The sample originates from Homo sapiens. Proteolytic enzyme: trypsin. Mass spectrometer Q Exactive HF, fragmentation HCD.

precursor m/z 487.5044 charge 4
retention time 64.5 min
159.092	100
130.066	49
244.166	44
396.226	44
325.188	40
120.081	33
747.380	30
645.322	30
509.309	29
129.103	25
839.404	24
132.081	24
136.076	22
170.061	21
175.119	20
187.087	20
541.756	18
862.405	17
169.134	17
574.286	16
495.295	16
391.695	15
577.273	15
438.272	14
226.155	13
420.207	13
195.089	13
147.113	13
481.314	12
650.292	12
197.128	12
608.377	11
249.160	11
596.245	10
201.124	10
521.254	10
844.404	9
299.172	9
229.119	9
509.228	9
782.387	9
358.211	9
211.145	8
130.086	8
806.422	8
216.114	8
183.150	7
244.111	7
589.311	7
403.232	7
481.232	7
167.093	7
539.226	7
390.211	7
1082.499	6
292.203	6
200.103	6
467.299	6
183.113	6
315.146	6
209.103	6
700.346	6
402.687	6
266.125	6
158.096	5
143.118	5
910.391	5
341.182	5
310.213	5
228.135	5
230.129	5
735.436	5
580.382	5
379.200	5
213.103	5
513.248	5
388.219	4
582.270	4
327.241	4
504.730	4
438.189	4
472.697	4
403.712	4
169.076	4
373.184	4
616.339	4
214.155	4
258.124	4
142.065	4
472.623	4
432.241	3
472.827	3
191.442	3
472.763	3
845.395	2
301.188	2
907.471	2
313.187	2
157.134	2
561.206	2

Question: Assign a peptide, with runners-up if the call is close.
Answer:
  IPVQAVWAGWGHASENPK	99%

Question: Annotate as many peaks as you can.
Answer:
imm. W	159.092
y2	244.166
int PVQA	396.226
int PVQ	325.188
y6	645.322
b5	509.309
y1-H2O	129.103
y8	839.404
y10++	541.756
y5	574.286
int PVQAV	495.295
y7++	391.695
y11++	577.273
b4	438.272
y2-H2O	226.155
y8++	420.207
y1	147.113
a5	481.314
b6	608.377
int VQA	299.172
y7	782.387
y3	358.211
b2	211.145
y1-NH3	130.086
a2	183.150
y10	1082.499
b3-H2O	292.203
int WAG	315.146
int GHA	266.125
y3-NH3	341.182
b3	310.213
a6	580.382
y9++	513.248
y9-NH3++	504.730
int GWGH	438.189
Probably mixed in: IDTGWLDR, 2+, precursor 488.25. Ions: y1 175.119, b2 229.119, y3 403.232, y4 589.311, y6 747.380, y7 862.405